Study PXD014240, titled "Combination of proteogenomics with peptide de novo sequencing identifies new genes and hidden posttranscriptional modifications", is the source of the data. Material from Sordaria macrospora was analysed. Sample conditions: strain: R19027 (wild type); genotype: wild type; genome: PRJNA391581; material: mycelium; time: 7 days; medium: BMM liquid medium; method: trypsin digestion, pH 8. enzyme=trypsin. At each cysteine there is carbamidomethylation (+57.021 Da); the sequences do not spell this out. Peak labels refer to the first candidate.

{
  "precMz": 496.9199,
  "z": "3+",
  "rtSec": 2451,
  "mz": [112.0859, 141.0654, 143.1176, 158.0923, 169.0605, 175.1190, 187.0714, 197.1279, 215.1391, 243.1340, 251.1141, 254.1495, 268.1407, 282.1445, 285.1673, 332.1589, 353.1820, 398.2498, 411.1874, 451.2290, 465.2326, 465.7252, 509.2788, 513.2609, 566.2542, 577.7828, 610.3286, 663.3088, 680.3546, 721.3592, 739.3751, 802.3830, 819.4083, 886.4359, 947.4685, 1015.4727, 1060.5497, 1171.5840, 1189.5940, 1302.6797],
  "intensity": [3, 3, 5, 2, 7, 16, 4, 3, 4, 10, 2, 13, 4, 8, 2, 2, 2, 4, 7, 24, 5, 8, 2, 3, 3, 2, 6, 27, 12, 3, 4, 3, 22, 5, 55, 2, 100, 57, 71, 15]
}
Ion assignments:
- y1 +R, 175.12
- y3 +FE, 451.23
- y4 +D, 566.25
- y5 +P, 663.31
- y5^2+, 332.16
- y6 +R, 819.41
- y7 +Q, 947.47
- y8 +L, 1060.55
- y9 +E, 1189.59
- y10 +L, 1302.68
- y11^2+ +G, 680.35
- b2 +EG, 187.07
- y1-NH3, 158.09
- y6-NH3, 802.38
- y7-H2O^2+, 465.23
- y7-NH3^2+, 465.73
- y9-H2O, 1171.58
- b2-H2O, 169.06
- b3-H2O, 282.14
- b4-H2O, 411.19
- int(LE-CO), 215.14
- int(LE), 243.13
- int(QR), 285.17
- int(LQR), 398.25
- immonium R-NH3, 112.09
Proposed sequence: EGLELQRPDFER
Conf.: secure, 99%
Modifications: none
Monoisotopic mass: 1487.7369 Da
Explained intensity: 89%
Cleavages seen: 10 of 11
Protein's organism: Sordaria macrospora
Measured neutral mass: 1487.738 Da
Residues whose order the peaks leave open: F10-E11